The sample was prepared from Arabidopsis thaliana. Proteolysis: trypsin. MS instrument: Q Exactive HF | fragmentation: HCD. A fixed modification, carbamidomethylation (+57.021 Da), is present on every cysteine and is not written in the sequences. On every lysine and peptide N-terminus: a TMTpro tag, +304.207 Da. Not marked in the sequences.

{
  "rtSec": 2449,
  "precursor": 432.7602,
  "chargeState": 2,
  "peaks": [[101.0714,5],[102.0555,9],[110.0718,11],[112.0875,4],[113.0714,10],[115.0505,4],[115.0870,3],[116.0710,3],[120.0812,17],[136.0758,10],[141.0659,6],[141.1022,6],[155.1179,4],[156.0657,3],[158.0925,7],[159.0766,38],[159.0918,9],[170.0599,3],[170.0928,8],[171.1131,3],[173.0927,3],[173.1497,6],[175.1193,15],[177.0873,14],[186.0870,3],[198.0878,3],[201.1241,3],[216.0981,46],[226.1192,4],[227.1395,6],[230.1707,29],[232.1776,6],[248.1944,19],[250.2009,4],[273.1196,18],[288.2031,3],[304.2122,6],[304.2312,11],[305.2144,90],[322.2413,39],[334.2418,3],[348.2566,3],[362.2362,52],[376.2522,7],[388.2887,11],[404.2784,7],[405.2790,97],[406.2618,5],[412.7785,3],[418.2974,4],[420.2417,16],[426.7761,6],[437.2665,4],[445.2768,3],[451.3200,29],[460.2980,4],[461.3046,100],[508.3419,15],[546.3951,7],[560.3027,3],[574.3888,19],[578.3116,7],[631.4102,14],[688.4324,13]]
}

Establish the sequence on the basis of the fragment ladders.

The neutral mass of the precursor (m/z 432.7602, 2+) is 863.506 Da.

b series | from N-terminus | start H+ (1.007):
b1 362.2362: +361.2289 = G with the terminal +304.21
b2 461.3046: +99.0684 = V
b3 574.3888: +113.0842 = L/I
b4 631.4102: +57.0214 = G
b5 688.4324: +57.0222 = G
Remainder from the last b ion to MH+ minus water: 158.07 = tentatively A + S, or G + T, order unknown

Combined: GVLGG<158.07>. These steps give only the mass of each gap. Read L as L or I.

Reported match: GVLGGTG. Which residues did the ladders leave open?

- TG: calculated 158.069, observed 158.07
The peptide's calculated mass is 863.504 Da.

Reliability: probable
Ion assignments: b2+ at 461.30 | cleaved tag at 305.21 | b1+ at 362.24 | y3-H2O+ at 216.10 | y2-H2O+ at 159.08 | b3+ at 574.39 | y4-H2O+ at 273.12 | b4+ at 631.41 | y2+ at 177.09 | b5+ at 688.43 | a3+ at 546.40 | a1+ at 334.24